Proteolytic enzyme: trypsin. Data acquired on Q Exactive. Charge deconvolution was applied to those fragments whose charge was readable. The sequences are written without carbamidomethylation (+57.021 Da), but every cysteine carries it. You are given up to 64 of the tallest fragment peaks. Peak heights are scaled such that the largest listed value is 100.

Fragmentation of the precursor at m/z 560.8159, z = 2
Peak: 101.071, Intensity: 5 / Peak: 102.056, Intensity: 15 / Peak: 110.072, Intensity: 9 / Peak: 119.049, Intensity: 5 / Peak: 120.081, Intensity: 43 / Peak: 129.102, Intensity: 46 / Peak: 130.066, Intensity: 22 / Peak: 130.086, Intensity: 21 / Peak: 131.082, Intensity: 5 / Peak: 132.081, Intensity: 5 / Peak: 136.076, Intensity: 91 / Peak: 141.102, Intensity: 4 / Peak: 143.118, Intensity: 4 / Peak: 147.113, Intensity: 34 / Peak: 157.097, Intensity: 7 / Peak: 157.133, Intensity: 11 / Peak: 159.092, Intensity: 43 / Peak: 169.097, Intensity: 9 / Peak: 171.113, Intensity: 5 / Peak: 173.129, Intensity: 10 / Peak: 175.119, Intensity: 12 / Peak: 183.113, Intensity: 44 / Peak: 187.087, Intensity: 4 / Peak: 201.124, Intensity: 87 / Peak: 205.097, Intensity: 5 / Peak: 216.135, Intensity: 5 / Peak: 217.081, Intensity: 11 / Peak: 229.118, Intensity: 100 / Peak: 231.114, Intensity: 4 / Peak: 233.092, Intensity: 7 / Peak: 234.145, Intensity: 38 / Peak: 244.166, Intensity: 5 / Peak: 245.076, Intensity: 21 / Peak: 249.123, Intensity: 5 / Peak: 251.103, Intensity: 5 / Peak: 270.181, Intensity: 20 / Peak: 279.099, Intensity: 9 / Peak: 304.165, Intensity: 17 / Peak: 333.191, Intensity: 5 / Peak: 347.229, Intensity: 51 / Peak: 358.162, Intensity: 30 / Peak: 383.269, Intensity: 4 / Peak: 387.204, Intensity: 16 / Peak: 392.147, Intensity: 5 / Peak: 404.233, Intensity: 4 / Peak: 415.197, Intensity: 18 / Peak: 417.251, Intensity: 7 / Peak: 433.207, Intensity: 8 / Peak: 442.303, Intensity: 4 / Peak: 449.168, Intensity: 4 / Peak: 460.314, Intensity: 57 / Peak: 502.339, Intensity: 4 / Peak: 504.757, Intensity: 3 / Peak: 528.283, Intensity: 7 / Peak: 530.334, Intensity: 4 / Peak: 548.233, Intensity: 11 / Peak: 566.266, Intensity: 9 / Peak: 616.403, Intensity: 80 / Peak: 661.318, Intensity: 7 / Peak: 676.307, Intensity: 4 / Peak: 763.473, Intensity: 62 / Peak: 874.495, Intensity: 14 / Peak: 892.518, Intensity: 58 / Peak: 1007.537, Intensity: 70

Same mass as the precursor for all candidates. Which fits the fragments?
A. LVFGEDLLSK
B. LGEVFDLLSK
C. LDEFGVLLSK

C = LDEFGVLLSK.

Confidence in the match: 0.99
Explained peaks:
102.056,imm. E
120.081,imm. F
129.102,y(1)-H2O
130.086,y(1)-NH3
147.113,y(1)
157.097,internal GV
201.124,a(2)
205.097,internal FG
216.135,y(2)-H2O
217.081,internal DE-CO
229.118,b(2)
234.145,y(2)
245.076,internal DE
270.181,internal GVL
304.165,internal FGV
347.229,y(3)
358.162,b(3)
383.269,internal GVLL
392.147,internal DEF
417.251,internal FGVL
433.207,internal EFGV
442.303,y(4)-H2O
449.168,internal DEFG
460.314,y(4)
616.403,y(6)
661.318,b(6)
763.473,y(7)
892.518,y(8)
1007.537,y(9)